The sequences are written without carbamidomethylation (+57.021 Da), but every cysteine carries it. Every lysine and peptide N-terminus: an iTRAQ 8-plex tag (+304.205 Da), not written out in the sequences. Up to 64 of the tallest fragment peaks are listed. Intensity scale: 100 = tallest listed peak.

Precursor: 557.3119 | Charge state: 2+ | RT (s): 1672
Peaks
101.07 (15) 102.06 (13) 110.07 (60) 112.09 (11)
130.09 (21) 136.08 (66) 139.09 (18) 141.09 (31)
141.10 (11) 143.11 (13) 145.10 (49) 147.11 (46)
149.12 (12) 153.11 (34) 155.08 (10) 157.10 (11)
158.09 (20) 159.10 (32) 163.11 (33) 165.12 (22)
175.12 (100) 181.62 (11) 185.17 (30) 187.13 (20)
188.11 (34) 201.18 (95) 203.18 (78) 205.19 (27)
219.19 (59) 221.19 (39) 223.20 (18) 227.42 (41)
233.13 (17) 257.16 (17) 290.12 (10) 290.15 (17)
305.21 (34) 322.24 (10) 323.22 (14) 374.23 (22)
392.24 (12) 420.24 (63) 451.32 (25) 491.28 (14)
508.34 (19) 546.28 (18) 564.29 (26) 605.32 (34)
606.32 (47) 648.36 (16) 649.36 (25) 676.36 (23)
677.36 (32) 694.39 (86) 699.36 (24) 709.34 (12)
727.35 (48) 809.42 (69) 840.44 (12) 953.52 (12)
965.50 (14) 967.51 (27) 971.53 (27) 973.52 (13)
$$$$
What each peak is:
ion	m/z
y1	175.12
b1	420.24
b3	564.29
b4	727.35
b5	840.44
y1-17	158.09
y2-17	257.16
y6-17	677.36
b3-18	546.28
b4-18	709.34
a1	392.24
a4	699.36
imm R-17	112.09
imm Y	136.08
whole tag	305.21
Plausible peptides:
1) DGSYIVR (prob. 0.95)
Modifications: only the fixed ones
Molecular formula: C42[13C]7H80N13[15N]O15
Monoisotopic mass: 1112.6133 Da
Precursor mass error: -3.6 ppm
Share of listed intensity explained: 26%
Backbone bonds with an ion: 5 of 6
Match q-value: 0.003
Residues whose order the peaks leave open: G2-S3

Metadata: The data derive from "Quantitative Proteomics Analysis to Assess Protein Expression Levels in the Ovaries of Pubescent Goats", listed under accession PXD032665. The sample analysed here came from Capra hircus. Sample conditions: strain: Anhui white goat; material: ovary; itraq mix: prepubertal and pubertal ovaries. Protein digestion was performed with trypsin. The mass spectrometer was Q Exactive HF.